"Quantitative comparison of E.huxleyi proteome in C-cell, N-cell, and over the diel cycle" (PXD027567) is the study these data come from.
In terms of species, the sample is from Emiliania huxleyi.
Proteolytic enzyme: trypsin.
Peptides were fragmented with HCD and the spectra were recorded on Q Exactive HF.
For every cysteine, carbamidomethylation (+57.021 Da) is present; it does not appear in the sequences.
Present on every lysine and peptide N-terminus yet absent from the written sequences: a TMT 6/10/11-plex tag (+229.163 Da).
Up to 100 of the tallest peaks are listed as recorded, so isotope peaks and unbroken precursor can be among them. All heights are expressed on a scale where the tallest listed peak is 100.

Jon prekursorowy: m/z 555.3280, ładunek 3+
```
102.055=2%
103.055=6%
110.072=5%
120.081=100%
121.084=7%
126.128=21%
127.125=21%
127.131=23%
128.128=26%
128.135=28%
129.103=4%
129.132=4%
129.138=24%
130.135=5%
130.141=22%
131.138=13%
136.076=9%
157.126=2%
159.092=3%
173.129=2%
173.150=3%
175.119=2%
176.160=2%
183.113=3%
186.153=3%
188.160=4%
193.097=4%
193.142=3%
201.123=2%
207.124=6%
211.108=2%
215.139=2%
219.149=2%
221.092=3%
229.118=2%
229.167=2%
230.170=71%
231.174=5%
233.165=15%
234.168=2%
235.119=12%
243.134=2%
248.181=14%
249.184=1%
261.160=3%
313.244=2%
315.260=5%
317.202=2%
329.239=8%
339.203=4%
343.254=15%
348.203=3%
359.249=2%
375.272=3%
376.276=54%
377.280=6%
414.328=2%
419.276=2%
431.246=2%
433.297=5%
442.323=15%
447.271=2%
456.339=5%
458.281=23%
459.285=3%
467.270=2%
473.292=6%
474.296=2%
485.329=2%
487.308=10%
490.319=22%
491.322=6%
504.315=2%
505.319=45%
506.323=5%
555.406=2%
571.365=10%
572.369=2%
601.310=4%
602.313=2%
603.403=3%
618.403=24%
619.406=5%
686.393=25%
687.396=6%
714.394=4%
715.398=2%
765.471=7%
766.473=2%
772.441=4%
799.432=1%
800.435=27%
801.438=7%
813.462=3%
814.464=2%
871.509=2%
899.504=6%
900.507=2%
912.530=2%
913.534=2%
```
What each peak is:
m/z 376.276: y1
m/z 505.319: y2
m/z 618.403: y3
m/z 765.471: y4
m/z 343.254: b1
m/z 458.281: b2
m/z 571.365: b3
m/z 686.393: b4
m/z 800.435: b5
m/z 899.504: b6
m/z 359.249: y1-17
m/z 487.308: y2-18
m/z 315.260: a1
m/z 772.441: a5
m/z 871.509: a6
m/z 201.123: internal DL-28
m/z 215.139: internal LE-28
m/z 229.118: internal DL
m/z 233.165: internal FL-28
m/z 243.134: internal LE
m/z 261.160: internal FL
m/z 102.055: Imm-E
m/z 120.081: Imm-F
m/z 230.170: tag ion
m/z 126.128: reporter ion
m/z 127.125: reporter ion
m/z 127.131: reporter ion
m/z 128.128: reporter ion
m/z 128.135: reporter ion
m/z 129.132: reporter ion
m/z 129.138: reporter ion
m/z 130.135: reporter ion
m/z 130.141: reporter ion
m/z 131.138: reporter ion
m/z 121.084: Imm-F iso1
m/z 231.174: tag ion iso1
m/z 234.168: internal FL-28 iso1
m/z 377.280: y1 iso1
m/z 459.285: b2 iso1
m/z 506.323: y2 iso1
m/z 572.369: b3 iso1
m/z 619.406: y3 iso1
m/z 687.396: b4 iso1
m/z 766.473: y4 iso1
m/z 801.438: b5 iso1
m/z 900.507: b6 iso1
First choice: IDLDNVFLEK
Match probability: 0.99
Modified residues: only the fixed ones | Monoisotopic mass: 1662.9598 Da | Cleavages seen: 9 of 9 | Measured neutral mass: 1662.962 Da